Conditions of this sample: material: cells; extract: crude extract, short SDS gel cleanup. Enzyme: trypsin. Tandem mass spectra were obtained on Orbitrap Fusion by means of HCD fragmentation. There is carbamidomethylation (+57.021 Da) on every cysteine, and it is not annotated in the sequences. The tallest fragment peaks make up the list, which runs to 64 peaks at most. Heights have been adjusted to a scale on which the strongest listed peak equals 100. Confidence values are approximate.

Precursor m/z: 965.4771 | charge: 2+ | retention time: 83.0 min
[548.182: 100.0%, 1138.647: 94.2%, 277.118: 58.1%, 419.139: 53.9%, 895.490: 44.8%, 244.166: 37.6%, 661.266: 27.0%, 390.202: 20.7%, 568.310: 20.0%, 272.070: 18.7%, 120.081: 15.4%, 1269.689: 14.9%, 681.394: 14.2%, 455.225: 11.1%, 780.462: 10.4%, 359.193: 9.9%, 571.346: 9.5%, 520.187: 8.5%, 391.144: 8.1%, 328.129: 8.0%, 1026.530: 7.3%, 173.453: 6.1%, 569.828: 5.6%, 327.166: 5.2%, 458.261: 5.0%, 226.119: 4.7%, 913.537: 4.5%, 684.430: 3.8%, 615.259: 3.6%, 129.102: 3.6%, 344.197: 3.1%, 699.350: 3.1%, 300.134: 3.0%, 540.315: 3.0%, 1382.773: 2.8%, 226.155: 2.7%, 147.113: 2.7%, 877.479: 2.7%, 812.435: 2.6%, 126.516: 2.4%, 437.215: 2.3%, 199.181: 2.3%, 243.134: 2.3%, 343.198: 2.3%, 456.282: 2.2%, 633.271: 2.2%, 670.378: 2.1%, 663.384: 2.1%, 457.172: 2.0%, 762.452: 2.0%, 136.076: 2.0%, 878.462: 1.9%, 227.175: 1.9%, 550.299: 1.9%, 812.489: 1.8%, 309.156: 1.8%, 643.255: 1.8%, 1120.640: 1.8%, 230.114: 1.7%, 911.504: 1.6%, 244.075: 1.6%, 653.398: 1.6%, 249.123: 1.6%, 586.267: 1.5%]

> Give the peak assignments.
mz,ion
147.113,y1 +K
244.166,y2 +P
359.193,y3 +D
458.261,y4 +V
571.346,y5 +I
684.430,y6 +I
812.489,y7 +Q
913.537,y8 +T
1138.647,y10 +PQ
569.828,y10^2+
1269.689,y11 +M
1382.773,y12 +L
272.070,b2 +[Gln->pyro-Glu]-QC
419.139,b3 +F
548.182,b4 +E
661.266,b5 +L
129.102,y1-H2O
226.155,y2-H2O
1120.640,y10-H2O
643.255,b5-H2O
244.075,a2
391.144,a3
520.187,a4
633.271,a5
199.181,II-CO internal
226.119,PQ internal
227.175,II internal
230.114,QT internal
243.134,EL internal
249.123,FE-CO internal
277.118,FE internal
309.156,PQT-H2O internal
327.166,PQT internal
343.198,TQI internal
390.202,FEL internal
455.225,PQTQ internal
456.282,TQII internal
568.310,PQTQI internal
681.394,PQTQII internal
120.081,immonium F

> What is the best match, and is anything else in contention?
1. [Gln->pyro-Glu]-QCFELMPQTQIIVDPK, probability 99%